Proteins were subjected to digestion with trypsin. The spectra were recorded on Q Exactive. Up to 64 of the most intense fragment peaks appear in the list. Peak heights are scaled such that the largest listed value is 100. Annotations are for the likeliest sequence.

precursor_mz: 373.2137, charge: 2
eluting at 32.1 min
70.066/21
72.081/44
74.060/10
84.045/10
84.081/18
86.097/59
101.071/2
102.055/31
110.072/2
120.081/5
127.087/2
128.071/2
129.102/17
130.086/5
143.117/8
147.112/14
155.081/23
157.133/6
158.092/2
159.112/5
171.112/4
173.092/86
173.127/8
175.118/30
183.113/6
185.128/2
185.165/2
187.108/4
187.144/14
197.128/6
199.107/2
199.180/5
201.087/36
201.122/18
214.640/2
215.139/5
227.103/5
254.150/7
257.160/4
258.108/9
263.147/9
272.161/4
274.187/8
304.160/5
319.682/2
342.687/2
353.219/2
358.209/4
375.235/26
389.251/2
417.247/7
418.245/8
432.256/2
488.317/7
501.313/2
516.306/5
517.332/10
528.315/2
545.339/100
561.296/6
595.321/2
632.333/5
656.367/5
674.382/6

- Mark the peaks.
  175.118 is y(1) +R, 274.187 is y(2) +V, 375.235 is y(3) +T, 488.317 is y(4) +L, 545.339 is y(5) +G, 674.382 is y(6) +E, 201.087 is b(2) +AE, 258.108 is b(3) +G, 158.092 is y(1)-NH3, 257.160 is y(2)-NH3, 358.209 is y(3)-NH3, 528.315 is y(5)-NH3, 656.367 is y(6)-H2O, 173.092 is a(2), 143.117 is GL-CO internal, 171.112 is GL internal, 173.127 is TV-CO internal, 183.113 is TV-H2O internal, 187.144 is LT-CO internal, 197.128 is LT-H2O internal, 201.122 is TV internal, 215.139 is LT internal, 254.150 is GLT-H2O internal, 272.161 is GLT internal, 72.081 is imm(V), 74.060 is imm(T), 84.045 is imm(E-H2O), 86.097 is imm(L/I), 102.055 is imm(E)

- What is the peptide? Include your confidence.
  #1 AEGLTVR, 99%

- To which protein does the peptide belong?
  Fructose transport system kinase (RAM_46850, A0A9R0UFN7), residues 11 to 17.

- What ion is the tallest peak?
  At m/z 545.339: y(5), corresponding to the last 5 residues (GLTVR), charge 1+.

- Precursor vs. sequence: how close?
  We calculate m/z 373.2138, so the error is -0.2 ppm.